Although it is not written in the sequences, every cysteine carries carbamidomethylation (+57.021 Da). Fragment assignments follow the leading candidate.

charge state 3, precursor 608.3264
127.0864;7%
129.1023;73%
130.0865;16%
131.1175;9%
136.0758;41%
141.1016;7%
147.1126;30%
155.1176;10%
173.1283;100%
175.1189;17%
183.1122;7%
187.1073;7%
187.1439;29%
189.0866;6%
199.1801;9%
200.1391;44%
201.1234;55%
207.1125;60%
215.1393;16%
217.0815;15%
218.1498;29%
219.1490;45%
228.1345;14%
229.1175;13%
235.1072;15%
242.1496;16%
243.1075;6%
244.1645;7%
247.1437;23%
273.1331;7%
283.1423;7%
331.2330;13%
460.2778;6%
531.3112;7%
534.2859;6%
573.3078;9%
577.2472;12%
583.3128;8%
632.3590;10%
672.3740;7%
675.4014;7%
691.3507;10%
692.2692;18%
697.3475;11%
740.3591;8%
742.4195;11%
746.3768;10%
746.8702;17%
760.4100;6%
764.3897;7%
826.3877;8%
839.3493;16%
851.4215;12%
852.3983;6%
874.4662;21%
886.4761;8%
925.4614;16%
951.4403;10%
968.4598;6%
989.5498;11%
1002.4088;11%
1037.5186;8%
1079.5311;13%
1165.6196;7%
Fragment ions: 129.1023 = y1-H2O | 130.0865 = y1-NH3 | 136.0758 = immonium Y | 147.1126 = y1 | 173.1283 = a2 | 183.1122 = b2-H2O | 200.1391 = y2-H2O | 201.1234 = b2 | 218.1498 = y2 | 331.2330 = y3 | 460.2778 = y4 | 531.3112 = y5 | 583.3128 = y10++ | 632.3590 = y6 | 691.3507 = y12++ | 746.3768 = y13-H2O++ | 746.8702 = b13++ | 760.4100 = y7 | 874.4662 = y8 | 1165.6196 = y10
Sequences that fit: {"SLIQTDYKNQTAELAK": 0.90}
Calculated mass: 1821.9472 Da
Intensity explained: 47%
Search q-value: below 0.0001
Precursor neutral mass: 1821.957 Da
Order not fixed by the main ion series: S1-L2, I3-Q4, T5-D6, Y7-K8

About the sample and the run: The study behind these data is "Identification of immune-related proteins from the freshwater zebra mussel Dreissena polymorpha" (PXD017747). Taxonomy: Dreissena polymorpha. Proteolysis was carried out with trypsin. Data acquired on Q Exactive HF.